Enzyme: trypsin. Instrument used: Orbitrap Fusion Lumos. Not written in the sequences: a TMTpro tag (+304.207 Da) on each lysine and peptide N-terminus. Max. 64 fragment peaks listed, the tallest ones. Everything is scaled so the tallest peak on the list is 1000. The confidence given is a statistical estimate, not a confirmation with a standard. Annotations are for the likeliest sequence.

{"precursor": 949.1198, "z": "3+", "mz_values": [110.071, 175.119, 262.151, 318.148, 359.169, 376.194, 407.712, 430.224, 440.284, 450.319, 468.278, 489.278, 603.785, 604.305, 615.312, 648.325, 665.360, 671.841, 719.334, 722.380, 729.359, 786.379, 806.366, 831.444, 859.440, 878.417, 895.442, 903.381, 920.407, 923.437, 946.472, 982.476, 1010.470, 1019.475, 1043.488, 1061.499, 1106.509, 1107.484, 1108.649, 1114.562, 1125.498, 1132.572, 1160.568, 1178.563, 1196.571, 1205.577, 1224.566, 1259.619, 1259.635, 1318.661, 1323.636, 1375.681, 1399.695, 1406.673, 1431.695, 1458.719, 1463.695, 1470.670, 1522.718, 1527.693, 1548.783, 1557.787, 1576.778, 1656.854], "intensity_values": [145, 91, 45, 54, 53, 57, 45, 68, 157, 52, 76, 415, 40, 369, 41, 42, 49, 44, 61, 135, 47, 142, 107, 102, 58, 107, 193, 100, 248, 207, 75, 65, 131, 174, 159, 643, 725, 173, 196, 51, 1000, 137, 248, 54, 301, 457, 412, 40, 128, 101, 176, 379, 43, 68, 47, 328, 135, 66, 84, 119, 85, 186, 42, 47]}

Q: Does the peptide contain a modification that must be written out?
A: Yes: oxidation on M2 and oxidation on M10.

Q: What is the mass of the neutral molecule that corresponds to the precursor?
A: 2844.338 Da, obtained as 3 × (m/z − 1.00728).

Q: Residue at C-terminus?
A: Arginine, i.e. R.

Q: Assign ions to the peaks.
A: 110.071 = Imm-H | 175.119 = y1 | 262.151 = y2 | 318.148 = int. M(+15.99)GL | 359.169 = y3-NH3 | 376.194 = y3 | 440.284 = a1 | 468.278 = b1 | 489.278 = y4 | 603.785 = b8-H2O^2+ | 604.305 = y5 | 615.312 = b2 | 665.360 = b3-CH4SO | 719.334 = y6 | 722.380 = b4-CH4SO | 729.359 = b3 | 786.379 = b4 | 806.366 = y7 | 859.440 = b5-CH4SO | 895.442 = a5 | 903.381 = y8-NH3 | 920.407 = y8 | 923.437 = b5 | 946.472 = b6-CH4SO | 982.476 = a6 | 1010.470 = b6 | 1019.475 = y9 | 1061.499 = b7-CH4SO | 1106.509 = y10 | 1107.484 = b7-H2O | 1125.498 = b7 | 1160.568 = b8-CH4SO | 1196.571 = a8 | 1205.577 = y11 | 1224.566 = b8 | 1259.635 = b9-CH4SO | 1318.661 = y12 | 1323.636 = b9 | 1375.681 = y13 | 1406.673 = b10-CH4SO | 1458.719 = y14-CH4SO | 1463.695 = b11-CH4SO | 1470.670 = b10 | 1522.718 = y14 | 1527.693 = b11 | 1557.787 = y15-CH4SO | 1576.778 = b12-CH4SO | 1656.854 = y16-CH4SO

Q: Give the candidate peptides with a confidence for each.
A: YM(+15.99)NGHSDVVM(+15.99)GLVSVNSDDLNSR
Confidence: 0.99

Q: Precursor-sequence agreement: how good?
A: Calc. m/z 949.1187, error +1.1 ppm.